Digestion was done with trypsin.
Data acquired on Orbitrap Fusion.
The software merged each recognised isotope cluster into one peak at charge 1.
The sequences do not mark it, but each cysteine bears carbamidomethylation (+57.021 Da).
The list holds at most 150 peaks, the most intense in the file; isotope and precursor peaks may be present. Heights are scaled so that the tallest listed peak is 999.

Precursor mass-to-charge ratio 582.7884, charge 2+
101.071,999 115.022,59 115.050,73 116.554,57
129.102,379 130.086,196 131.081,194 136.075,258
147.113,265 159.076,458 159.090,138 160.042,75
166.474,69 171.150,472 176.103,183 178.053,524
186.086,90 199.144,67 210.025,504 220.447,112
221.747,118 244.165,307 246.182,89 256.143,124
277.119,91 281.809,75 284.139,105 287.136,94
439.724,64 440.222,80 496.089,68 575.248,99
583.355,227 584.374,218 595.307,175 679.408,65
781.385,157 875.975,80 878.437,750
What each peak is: y_1 +K 147.11, y_2 +V 246.18, y_5 +GYE 595.31, y_6 +W 781.39, y_7 +P 878.44, y_7^2 439.72, b_2 +TG 159.08, b_3 +Q 287.14, y_1-H2O 129.10, y_1-NH3 130.09, a_2 131.08, imm. Q 101.07, imm. Y 136.08, imm. W 159.09
Best candidate: TGQPWGYEVK, 0.99
Modifications: none | Precursor error: +1.0 ppm | Backbone bonds with an ion: 6 of 9 | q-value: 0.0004